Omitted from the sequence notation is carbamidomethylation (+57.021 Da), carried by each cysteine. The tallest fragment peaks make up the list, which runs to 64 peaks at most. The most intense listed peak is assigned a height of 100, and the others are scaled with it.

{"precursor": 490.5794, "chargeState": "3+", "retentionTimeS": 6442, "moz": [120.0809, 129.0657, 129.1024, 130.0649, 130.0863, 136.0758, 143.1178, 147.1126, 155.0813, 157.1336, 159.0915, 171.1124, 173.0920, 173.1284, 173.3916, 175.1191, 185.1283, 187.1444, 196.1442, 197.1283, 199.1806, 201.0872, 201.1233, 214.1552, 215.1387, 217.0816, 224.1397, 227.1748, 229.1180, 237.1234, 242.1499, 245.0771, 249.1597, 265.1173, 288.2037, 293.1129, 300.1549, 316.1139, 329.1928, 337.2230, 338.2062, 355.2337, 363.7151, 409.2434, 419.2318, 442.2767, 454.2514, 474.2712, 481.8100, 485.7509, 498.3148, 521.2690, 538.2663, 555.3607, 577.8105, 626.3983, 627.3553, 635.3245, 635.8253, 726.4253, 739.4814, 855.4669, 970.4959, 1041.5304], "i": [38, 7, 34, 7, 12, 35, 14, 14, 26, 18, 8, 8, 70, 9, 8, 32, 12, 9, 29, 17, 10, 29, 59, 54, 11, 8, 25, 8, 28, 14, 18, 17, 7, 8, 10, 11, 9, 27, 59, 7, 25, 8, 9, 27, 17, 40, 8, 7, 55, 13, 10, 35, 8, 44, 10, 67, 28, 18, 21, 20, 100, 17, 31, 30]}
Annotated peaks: no assignments
Interpretation: no confident match
Observed mass: 1468.716 Da

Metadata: Label-free metaproteomics of stool microbes from healthy volunteers and ulcerative colitis patients, run in parallel with 16S rRNA sequencing, to find proteins differing between the groups. A subset of samples was also enriched with a biotinylated fluorophosphonate probe to profile active serine hydrolases. Sample details: organism: human gut microbiota; material: fecal microbes (stool). The sample was digested using trypsin. Fragmentation: HCD; instrument: Orbitrap Fusion.